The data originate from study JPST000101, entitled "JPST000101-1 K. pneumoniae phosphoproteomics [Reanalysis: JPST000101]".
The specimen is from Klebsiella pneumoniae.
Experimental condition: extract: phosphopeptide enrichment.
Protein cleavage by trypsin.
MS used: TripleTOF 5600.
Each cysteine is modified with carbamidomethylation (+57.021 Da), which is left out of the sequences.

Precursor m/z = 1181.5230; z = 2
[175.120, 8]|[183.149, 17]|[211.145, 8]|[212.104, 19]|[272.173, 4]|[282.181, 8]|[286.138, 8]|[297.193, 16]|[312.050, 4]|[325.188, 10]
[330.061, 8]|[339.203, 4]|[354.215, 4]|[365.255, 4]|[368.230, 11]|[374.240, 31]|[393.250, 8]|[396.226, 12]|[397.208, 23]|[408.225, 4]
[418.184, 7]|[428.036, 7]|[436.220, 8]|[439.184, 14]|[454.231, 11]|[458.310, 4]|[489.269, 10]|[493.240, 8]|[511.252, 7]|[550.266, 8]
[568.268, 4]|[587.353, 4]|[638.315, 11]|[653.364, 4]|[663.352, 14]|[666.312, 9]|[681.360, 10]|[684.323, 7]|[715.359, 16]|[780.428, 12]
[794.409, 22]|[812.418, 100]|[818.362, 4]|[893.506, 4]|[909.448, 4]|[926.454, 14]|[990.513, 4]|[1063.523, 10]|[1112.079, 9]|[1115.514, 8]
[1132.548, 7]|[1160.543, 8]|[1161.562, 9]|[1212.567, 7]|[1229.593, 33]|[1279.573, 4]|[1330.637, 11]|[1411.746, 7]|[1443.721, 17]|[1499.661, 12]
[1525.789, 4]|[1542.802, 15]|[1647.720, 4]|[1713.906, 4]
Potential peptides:
1) KVEDEDFGYCESCGVEIGIR (prob. 0.90)
Theoretical neutral mass: 2361.0253 Da
Explained intensity: 8%
Bonds covered: 6 of 19
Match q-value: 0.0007
Residues whose order the peaks leave open: K1-F7, G8-Y9, C10-E11, S12-V15, I17-I19
Annotated peaks: 175.120 (y1); 458.310 (y4); 587.353 (y5); 990.513 (y9); 1279.573 (y11); 1499.661 (y13); 211.145 (b2-NH3); 339.203 (b3-H2O); 454.231 (b4-H2O)